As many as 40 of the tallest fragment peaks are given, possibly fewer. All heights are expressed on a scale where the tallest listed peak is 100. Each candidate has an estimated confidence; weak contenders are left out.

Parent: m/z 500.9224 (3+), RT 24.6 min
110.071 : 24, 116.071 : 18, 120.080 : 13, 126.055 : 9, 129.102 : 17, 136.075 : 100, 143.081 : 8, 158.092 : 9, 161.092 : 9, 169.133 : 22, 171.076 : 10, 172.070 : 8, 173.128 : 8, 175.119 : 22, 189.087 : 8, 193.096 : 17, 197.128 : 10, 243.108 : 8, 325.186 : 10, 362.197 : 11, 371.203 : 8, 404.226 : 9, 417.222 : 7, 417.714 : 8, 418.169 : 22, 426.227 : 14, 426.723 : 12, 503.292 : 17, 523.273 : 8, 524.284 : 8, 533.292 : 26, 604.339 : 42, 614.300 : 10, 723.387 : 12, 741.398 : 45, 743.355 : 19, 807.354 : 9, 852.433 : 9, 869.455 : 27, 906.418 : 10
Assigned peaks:
  110.071 immonium H
  136.075 immonium Y
  158.092 y1-NH3
  169.133 int PV-CO
  175.119 y1
  197.128 int PV
  325.186 int PVQ
  362.197 y6-H2O 2+
  371.203 y6 2+
  404.226 y3
  418.169 b4-H2O
  426.227 y7-H2O 2+
  426.723 y7-NH3 2+
  503.292 y4
  524.284 y9-H2O 2+
  533.292 y9 2+
  604.339 y5
  723.387 y6-H2O
  741.398 y6
  852.433 y7-NH3
  869.455 y7
Leading candidate: QSGYPVQHTVQTR, secure, 99%
Formula: C64H101N21O21
Calculated monoisotopic mass: 1499.7481 Da
Error: -1.8 ppm
Intensity explained: 70%
Backbone bonds with an ion: 7 of 12
Protein match: Constitutive coactivator of PPAR-gamma-like protein 1,Constitutive coactivator of PPAR-gamma-like protein 2 (MEDL_65602, A0A8S3VKE3)
Residues: 340-352
Species: Mytilus edulis
Order taken from the database: Q1-Y4, P5-V6, Q11-T12

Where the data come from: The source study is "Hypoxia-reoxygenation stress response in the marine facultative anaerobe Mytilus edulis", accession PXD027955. The material is from Mytilus edulis. Conditions of this sample: material: digestive gland mitochondria; extract: phosphoprotein enrichment; treatment: hypoxia-reoxygenation (10 min anoxia, 15 min reoxygenation). Proteolysis was carried out with trypsin. Analysis was carried out on Q Exactive.